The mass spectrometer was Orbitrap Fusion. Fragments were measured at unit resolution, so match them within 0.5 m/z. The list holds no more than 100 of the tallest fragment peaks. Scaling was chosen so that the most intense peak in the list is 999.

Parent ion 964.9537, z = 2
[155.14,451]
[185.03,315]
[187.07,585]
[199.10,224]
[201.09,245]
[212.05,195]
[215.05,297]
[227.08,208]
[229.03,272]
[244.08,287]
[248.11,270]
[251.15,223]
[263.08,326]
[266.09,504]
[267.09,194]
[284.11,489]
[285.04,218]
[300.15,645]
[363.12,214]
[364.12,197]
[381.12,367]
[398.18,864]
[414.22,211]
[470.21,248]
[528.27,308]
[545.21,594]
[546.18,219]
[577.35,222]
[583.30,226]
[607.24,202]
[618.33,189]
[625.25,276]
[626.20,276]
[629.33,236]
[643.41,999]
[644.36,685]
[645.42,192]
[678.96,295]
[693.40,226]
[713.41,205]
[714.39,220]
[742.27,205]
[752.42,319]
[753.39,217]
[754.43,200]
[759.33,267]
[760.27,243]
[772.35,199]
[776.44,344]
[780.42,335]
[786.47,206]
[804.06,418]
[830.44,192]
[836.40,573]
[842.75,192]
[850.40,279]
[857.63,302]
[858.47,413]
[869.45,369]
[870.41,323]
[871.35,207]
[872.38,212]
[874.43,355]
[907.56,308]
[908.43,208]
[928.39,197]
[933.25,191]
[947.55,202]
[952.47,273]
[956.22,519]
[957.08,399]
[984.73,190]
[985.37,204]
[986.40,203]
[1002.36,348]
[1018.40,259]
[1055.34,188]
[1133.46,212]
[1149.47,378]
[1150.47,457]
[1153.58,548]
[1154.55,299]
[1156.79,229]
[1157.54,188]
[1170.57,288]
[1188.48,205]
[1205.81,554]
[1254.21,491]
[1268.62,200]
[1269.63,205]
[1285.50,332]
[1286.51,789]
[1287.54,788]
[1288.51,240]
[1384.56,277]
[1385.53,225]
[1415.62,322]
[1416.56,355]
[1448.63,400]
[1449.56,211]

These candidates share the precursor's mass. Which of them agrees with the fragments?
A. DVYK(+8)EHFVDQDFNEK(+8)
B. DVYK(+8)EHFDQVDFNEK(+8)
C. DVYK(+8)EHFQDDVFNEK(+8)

Answer C: DVYK(+8)EHFQDDVFNEK(+8).

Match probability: 99%
Fragment ions: 155.14 -> y1, 187.07 -> a2, 215.05 -> b2, 284.11 -> y2, 398.18 -> y3, 528.27 -> b8 2+ or y4-NH3, 545.21 -> y4, 546.18 -> y4 13C, 625.25 -> b5-H2O, 626.20 -> b5-NH3, 643.41 -> b5 or b10 2+, 742.27 -> y6-NH3, 759.33 -> y6, 776.44 -> y12 2+, 780.42 -> b6, 874.43 -> y7, 907.56 -> y14 2+, 956.22 -> p-H2O 2+, 985.37 -> y8-NH3, 1002.36 -> y8, 1055.34 -> b8, 1149.47 -> y9, 1170.57 -> b9, 1285.50 -> b10, 1286.51 -> y10, 1287.54 -> y10 13C, 1384.56 -> b11, 1385.53 -> b11 13C, 1415.62 -> y11, 1416.56 -> y11 13C